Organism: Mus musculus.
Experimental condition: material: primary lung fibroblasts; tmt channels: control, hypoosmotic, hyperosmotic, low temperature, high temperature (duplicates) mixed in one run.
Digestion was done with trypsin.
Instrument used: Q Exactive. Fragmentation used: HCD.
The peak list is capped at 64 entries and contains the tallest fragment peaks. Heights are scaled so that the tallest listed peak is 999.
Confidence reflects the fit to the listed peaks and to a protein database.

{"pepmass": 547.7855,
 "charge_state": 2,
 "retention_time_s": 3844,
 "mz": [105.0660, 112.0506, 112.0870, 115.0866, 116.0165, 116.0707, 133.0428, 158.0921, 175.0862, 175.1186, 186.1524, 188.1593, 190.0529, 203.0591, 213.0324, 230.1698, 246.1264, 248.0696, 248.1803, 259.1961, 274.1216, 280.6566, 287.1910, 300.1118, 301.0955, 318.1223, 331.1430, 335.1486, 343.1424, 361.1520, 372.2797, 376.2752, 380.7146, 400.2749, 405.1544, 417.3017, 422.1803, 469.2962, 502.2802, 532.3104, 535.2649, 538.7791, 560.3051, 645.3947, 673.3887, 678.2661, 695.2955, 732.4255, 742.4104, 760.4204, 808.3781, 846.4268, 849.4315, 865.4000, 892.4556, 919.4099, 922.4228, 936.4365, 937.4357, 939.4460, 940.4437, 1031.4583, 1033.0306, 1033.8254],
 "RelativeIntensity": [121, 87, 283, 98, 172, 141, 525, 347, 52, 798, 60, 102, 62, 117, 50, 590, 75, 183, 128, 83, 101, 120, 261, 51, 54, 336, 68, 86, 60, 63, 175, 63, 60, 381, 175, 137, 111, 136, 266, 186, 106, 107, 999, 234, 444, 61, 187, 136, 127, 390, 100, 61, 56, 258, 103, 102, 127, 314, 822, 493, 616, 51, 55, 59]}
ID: (tmt)-GLC(cam)LSC(cam)R
Confidence: moderate, 80%
Other contenders: (tmt)-GIC(cam)LSC(cam)R [very low, 15%]
I/L variants: identical fragment masses.
Observed mass: 1093.556 Da
Ion assignments (best match): y1 at 175.12; y2 at 335.15; y3 at 422.18; y4 at 535.26; y5 at 695.30; y6 at 808.38; b1 at 287.19; b2 at 400.27; b3 at 560.31; b4 at 673.39; b5 at 760.42; y1-NH3 at 158.09; y2-NH3 at 318.12; y3-NH3 at 405.15; y5-NH3 at 678.27; b5-H2O at 742.41; a1 at 259.20; a2 at 372.28; a3 at 532.31; a4 at 645.39; a5 at 732.43; prec-H2O²⁺ at 538.78; internal LC(cam)-CO at 246.13; internal SC(cam) at 248.07; internal LC(cam) at 274.12; internal C(cam)LS-H2O at 343.14; internal C(cam)LS at 361.15; immonium R-NH3 at 112.09; immonium C(cam) at 133.04; intact tag at 230.17